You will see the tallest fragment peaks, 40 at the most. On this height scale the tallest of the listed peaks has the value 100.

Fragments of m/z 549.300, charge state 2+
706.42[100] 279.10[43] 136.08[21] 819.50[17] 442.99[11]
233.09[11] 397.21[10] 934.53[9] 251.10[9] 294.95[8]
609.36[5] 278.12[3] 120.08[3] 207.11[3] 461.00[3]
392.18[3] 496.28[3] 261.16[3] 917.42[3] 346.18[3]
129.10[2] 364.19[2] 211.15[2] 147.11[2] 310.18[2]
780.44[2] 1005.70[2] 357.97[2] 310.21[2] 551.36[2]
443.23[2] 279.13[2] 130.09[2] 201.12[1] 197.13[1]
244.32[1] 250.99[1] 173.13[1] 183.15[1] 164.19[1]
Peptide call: YN(+0.98)IPLVSYK
Assignment confidence: high, 99%
Chemical formula: C53H80N10O15; Protein match: SNF-related serine/threonine-protein kinase (SNRK, Q9NRH2); Protein positions: 280-288; Protein's organism: Homo sapiens; Observed mass: 1096.585 Da; Stretches of unproven order: none
Peak annotations: 147.11: y1+ +K; 310.18: y2+ +Y; 397.21: y3+ +S; 496.28: y4+ +V; 609.36: y5+ +L; 706.42: y6+ +P; 819.50: y7+ +I; 934.53: y8+ +N(+0.98); 279.10: b2+ +YN(+0.98); 392.18: b3+ +I; 129.10: y1-H2O+; 130.09: y1-NH3+; 251.10: a2+; 364.19: a3+; 183.15: internal IP-CO; 211.15: internal IP; 310.21: internal PLV; 136.08: imm Y

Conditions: Species of origin: Homo sapiens. Proteins were cut into peptides with trypsin. The peptide ions were fragmented by HCD.